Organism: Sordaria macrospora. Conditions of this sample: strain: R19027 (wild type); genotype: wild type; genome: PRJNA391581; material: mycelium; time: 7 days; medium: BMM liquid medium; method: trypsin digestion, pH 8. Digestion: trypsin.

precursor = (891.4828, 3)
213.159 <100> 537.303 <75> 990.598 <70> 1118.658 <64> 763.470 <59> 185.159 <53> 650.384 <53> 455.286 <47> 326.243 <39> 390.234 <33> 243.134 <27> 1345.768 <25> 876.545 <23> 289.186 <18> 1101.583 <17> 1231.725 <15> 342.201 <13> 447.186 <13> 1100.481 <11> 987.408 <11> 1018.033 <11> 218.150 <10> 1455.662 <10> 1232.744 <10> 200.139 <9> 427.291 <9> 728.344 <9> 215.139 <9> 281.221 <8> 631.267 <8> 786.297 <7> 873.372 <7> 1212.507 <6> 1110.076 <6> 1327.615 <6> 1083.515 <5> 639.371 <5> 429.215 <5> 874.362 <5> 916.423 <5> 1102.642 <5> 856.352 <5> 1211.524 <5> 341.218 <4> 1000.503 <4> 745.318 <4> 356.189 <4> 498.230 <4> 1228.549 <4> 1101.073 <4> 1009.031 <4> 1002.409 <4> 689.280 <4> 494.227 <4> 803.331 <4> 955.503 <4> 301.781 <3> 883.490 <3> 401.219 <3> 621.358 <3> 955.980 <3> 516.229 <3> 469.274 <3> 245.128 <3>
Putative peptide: IVLEPSPFSDNQNLQNLLIFTAAK (almost certain)
Modified residues: none; Bonds covered: 13 of 23; Protein's organism: Sordaria macrospora; Measured neutral mass: 2671.427 Da; Order not shown by the fragments: I1-V2, P5-S6, P7-F8, S9-L14, N16-L17, A23-K24
Fragment annotation:
218.150  y2 +AK
289.186  y3 +A
390.234  y4 +T
537.303  y5 +F
650.384  y6 +I
763.470  y7 +L
990.598  y9 +NL
1118.658  y10 +Q
213.159  b2 +IV
326.243  b3 +L
455.286  b4 +E
639.371  b6 +PS
883.490  b8 +PF
200.139  y2-H2O
1101.073  y20-NH3²⁺
621.358  b6-H2O
427.291  a4
215.139  internal LE-CO
243.134  internal LE
245.128  internal PF
341.218  internal NLL
342.201  internal VLE
429.215  internal PSPF
447.186  internal PFSD
469.274  internal LQNL
631.267  internal PSPFSD